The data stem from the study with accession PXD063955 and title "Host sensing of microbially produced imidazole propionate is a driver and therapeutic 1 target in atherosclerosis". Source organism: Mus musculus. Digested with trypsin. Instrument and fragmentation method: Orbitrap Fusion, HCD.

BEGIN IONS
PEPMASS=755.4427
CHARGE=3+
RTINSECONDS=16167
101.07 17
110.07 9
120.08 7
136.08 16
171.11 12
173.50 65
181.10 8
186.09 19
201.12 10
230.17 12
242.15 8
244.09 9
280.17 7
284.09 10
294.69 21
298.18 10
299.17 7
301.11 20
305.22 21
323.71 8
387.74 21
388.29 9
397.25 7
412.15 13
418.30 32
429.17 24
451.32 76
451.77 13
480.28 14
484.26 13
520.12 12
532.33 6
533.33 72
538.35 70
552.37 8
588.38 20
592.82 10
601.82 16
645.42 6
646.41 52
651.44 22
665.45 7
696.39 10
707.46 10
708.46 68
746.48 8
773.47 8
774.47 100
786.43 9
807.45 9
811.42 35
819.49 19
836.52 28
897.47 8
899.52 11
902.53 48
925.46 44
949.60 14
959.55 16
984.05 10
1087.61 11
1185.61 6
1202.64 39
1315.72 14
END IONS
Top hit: [TMTpro]-LDLQQGQDLLQGLSK[TMTpro]
Reliability: firm
Mods: a TMTpro tag on the N-terminus and a TMTpro tag on K15 | Chemical formula: C87[13C]14H172N22[15N]4O31 | Theoretical neutral mass: 2263.3033 Da | Error: +1.3 ppm | Share of listed intensity explained: 63% | Bond coverage: 14 of 14 | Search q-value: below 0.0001 | Order taken from the database: none
Assigned peaks: imm. Q (101.07) | int GL (171.11) | int QG (186.09) | int LS (201.12) | int LQ (242.15) | int QD (244.09) | int LQG (299.17) | int GQD (301.11) | cleaved tag (305.22) | b1 (418.30) | int QGQD (429.17) | y1 (451.32) | b2 (533.33) | y2 (538.35) | b3 (646.41) | y3 (651.44) | y4 (708.46) | a4 (746.48) | b4 (774.47) | y5-NH3 (819.49) | y5 (836.52) | b5 (902.53) | y6 (949.60) | b6 (959.55) | b7 (1087.61) | b8-NH3 (1185.61) | b8 (1202.64) | b9 (1315.72)